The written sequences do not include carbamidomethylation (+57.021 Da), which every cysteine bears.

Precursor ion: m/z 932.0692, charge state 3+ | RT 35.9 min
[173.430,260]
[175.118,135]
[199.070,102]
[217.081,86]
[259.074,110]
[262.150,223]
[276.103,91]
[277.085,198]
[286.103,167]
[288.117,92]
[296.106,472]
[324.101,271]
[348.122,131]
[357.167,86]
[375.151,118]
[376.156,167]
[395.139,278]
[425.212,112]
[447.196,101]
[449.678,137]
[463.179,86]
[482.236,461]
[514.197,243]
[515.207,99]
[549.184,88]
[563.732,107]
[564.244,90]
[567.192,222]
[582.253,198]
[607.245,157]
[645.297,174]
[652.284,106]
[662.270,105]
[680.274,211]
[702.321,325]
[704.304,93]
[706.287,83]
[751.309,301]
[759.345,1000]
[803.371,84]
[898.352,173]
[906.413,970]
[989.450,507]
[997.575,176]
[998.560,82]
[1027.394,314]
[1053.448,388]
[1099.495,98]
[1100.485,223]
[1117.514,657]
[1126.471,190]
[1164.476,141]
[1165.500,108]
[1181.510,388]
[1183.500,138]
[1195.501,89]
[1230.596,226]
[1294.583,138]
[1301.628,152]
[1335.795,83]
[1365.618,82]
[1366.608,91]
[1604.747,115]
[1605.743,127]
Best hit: CYAGDIAM(ox)EVSSEAIQM(ox)FGGYGYSR
Match probability: 0.99
Error: +4.9 ppm; Bond coverage: 20 of 24; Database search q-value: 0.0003; Organism: Fusobacterium nucleatum; Order not fixed by the main ion series: C1-Y2, G4-D5, S11-E13
Assigned peaks:
  759.345 y7
  906.413 y8
  1117.514 y10-CH4SO
  989.450 y9-CH4SO
  296.106 a2
  482.236 y4
  1181.510 y10
  1053.448 y9
  702.321 y6
  1027.394 b9
  751.309 b7
  395.139 b3
  324.101 b2
  1230.596 y11-CH4SO
  262.150 y2
  567.192 b5
  680.274 b6
  582.253 y10-H2O 2+
  277.085 internal M(ox)E
  1126.471 b10
  645.297 y5
  898.352 b8
  376.156 internal M(ox)EV
  1301.628 y12-CH4SO
  1164.476 y10-NH3
  1294.583 y11
  175.118 y1
  348.122 internal AM(ox)E
  1605.743 y15-CH4SO 13C
  375.151 internal SSEA
  1604.747 y15-CH4SO
  425.212 y3
  259.074 internal M(ox)E-H2O
  662.270 b6-H2O
  199.070 internal SE-H2O
  288.117 internal SEA
  276.103 internal QM(ox)
  549.184 b5-H2O
  217.081 internal SE
  1365.618 y12

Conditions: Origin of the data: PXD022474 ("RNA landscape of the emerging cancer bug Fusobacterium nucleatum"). Origin (species): Fusobacterium nucleatum subsp. nucleatum ATCC 23726. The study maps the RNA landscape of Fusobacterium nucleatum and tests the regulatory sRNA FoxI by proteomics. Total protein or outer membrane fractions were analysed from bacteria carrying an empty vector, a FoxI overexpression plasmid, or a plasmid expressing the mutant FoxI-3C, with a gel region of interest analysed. Recorded for this sample: strain: ATCC 23726. The protein sample was treated with trypsin for digestion. The measurements used Orbitrap Fusion as the mass spectrometer and HCD for fragmentation.